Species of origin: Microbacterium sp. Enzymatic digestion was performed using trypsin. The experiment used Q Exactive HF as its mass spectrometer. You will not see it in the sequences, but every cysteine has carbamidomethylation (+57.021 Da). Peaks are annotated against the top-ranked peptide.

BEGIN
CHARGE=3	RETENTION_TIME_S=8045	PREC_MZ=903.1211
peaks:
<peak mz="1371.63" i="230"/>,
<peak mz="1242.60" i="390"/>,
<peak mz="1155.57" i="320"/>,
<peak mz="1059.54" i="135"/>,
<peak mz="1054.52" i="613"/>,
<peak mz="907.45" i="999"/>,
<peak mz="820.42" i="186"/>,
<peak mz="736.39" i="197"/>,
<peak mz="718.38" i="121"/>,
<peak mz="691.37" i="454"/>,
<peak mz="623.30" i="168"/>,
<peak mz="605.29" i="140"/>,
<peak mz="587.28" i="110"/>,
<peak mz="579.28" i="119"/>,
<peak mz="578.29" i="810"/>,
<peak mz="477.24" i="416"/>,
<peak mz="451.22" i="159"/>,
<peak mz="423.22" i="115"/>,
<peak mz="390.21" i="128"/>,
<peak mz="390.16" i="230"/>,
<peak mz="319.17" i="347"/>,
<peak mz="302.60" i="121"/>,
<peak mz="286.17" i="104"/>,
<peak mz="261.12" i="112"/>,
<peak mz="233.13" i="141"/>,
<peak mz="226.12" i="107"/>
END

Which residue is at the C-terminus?
R (arginine).

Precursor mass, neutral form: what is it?
(m/z − 1.00728) × 3 = 2706.341 Da.

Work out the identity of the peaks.
226.12 (AGP internal), 233.13 (PY-CO internal), 261.12 (PY internal), 286.17 (ITA internal), 319.17 (y3), 390.21 (y4), 423.22 (a4), 451.22 (b4), 477.24 (y5), 578.29 (y6), 691.37 (y7), 718.38 (b7-H2O), 736.39 (b7), 820.42 (y8), 907.45 (y9), 1054.52 (y10), 1155.57 (y11), 1242.60 (y12)

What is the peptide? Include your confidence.
ISSYITALVAGPYESTFSELTSASGR
P(correct): 99%